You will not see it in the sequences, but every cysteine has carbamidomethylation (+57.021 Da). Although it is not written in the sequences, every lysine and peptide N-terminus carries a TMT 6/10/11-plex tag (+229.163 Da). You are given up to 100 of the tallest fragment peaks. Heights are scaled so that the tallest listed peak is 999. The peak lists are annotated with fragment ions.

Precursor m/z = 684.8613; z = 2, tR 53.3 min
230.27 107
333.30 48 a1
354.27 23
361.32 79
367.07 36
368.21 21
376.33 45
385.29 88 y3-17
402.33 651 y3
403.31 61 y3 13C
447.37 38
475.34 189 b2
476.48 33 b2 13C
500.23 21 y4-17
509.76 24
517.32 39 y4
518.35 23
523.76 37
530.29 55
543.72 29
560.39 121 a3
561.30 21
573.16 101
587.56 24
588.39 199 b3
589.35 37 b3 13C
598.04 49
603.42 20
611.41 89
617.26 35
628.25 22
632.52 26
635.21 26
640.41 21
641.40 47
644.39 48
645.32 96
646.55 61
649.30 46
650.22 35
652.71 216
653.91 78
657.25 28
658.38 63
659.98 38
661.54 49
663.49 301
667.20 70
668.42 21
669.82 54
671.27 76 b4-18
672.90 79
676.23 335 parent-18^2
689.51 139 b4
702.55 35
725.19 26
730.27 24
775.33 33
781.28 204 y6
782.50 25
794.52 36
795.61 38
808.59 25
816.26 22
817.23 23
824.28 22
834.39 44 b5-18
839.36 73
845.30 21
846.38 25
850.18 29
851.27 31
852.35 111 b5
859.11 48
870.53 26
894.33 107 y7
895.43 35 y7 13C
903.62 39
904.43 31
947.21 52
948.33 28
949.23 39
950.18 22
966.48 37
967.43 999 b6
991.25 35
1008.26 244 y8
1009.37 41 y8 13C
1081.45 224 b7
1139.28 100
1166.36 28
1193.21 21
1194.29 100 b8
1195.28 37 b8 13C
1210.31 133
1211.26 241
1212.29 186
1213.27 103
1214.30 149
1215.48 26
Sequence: MNITYDNLR
Match probability: 0.99
Not ruled out: -
Modifications: only the fixed ones
Formula: C56[13C]4H98N15[15N]O18S
Monoisotopic mass: 1367.7070 Da
Explained intensity: 50%
Cleavages seen: 8 of 8
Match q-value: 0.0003
From protein: E3 ubiquitin-protein ligase listerin (LTN1, O94822)
Neutral mass: 1367.708 Da

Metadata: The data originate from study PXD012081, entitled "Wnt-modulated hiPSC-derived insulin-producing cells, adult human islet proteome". organism=Homo sapiens. Experimental condition: run type: fraction series; material: hiPSC-derived pancreatic endocrine cells and adult pancreatic islets (mixed in TMT pool); extract: basic pH reversed-phase peptide fraction. Protein digestion was performed with trypsin. Fragmentation by CID; spectra measured on Orbitrap Fusion. Fragment tolerance: 0.5 m/z.